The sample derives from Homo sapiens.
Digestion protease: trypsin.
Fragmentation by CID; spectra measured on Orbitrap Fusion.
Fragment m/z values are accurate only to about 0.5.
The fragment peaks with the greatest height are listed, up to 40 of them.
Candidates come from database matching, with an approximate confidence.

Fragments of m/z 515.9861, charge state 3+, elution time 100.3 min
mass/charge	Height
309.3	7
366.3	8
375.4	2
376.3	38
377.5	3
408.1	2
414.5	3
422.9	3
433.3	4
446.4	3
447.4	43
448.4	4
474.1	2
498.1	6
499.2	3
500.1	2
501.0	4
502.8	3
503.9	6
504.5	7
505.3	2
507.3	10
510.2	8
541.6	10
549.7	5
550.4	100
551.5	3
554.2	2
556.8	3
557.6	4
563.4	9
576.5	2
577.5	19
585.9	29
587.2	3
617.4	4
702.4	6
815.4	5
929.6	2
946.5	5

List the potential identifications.
[TMT6plex]-LMLDLNK[Acetyl]AK[TMT6plex] (0.99)

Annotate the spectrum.
376.3 y1
447.4 y2
617.4 y3
366.3 y4²⁺
422.9 y5²⁺
702.4 b4
815.4 b5
929.6 b6
550.4 b7²⁺
585.9 b8²⁺
541.6 b7-H2O²⁺
377.5 y1 iso1
448.4 y2 iso1